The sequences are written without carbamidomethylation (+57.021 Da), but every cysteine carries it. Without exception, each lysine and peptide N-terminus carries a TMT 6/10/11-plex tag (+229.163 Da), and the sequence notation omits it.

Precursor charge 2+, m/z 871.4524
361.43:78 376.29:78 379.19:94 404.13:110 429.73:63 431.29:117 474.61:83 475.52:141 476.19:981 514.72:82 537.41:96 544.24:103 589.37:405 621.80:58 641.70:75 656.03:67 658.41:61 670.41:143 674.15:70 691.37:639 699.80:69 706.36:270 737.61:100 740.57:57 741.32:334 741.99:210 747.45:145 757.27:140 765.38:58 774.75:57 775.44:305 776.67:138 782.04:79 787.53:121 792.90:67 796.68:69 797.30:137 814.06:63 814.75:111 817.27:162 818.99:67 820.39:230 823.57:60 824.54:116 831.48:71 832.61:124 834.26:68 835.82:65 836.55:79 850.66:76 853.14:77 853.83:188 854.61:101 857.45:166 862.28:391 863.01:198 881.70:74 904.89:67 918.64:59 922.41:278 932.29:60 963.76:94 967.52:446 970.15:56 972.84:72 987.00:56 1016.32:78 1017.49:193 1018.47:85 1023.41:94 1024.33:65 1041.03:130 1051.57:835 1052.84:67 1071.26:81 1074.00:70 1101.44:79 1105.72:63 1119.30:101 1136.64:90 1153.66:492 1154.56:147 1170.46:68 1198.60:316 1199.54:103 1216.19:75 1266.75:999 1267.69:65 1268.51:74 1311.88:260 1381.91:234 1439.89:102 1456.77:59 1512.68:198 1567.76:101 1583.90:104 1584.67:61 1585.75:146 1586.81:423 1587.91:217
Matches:
1) MDLWFEFLQQR | very strong
Calculated mass: 1740.8861 Da
Precursor mass error: +2.4 ppm
Bond coverage: 10 of 10
Species: Paratrimastix pyriformis
Neutral mass: 1740.890 Da
Residues whose order the peaks leave open: none
Peak identities: 431.29 -> y3, 544.24 -> y4, 691.37 -> y5, 820.39 -> y6, 967.52 -> y7, 1153.66 -> y8, 1266.75 -> y9, 1381.91 -> y10, 361.43 -> b1, 476.19 -> b2, 589.37 -> b3, 775.44 -> b4, 922.41 -> b5, 1051.57 -> b6, 1198.60 -> b7, 1311.88 -> b8, 1439.89 -> b9, 1567.76 -> b10, 1136.64 -> y8-NH3, 757.27 -> b4-H2O, 747.45 -> a4, 862.28 -> p-H2O^2, 1154.56 -> y8 isotope, 1199.54 -> b7 isotope, 1267.69 -> y9 isotope

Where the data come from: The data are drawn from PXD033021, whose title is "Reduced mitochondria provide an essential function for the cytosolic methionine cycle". This one is from Paratrimastix pyriformis. Recorded for this sample: material: cells; tmt channels: differential centrifugation subcellular fractions (LOPIT). Enzyme used for proteolysis: trypsin. Instrument = Orbitrap Fusion; fragmentation = CID. Fragment m/z values are accurate only to about 0.5.